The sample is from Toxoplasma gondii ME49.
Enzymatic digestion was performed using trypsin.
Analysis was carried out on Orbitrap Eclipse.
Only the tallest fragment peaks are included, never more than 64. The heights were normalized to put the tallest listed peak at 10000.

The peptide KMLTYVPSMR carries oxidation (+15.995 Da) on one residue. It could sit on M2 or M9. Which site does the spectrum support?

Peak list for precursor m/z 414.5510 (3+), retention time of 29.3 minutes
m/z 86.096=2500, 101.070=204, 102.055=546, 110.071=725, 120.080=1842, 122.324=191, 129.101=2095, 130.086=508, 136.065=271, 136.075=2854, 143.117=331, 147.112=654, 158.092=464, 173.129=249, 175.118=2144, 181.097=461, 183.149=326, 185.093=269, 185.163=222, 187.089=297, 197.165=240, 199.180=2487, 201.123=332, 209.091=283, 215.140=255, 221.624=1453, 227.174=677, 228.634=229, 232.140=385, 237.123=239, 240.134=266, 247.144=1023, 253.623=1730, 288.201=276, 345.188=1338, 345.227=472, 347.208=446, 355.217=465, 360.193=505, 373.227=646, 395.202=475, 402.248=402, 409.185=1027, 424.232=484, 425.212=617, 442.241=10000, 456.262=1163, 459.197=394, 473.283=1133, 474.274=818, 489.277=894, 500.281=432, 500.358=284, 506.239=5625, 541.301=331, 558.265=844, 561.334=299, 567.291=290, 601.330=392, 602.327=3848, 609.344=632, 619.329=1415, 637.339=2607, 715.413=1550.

With the modification at M9, the peptide reads KMLTYVPSM[Oxidation]R. y4^2 at 253.623, y4 at 506.239 and b5 at 637.339: consistent with M9, not with M2.

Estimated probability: 0.99
Explained peaks:
y1	175.118
y3	409.185
y4	506.239
y4^2	253.623
b3	373.227
b4	474.274
b5	637.339
y1-NH3	158.092
y3-CH4SO	345.188
y4-CH4SO	442.241
y4-CH4SO^2	221.624
b3-H2O	355.217
b4-H2O	456.262
b4-H2O^2	228.634
b5-H2O	619.329
b6-NH3^2	360.193
a5	609.344
imm L/I	86.096
imm Y	136.075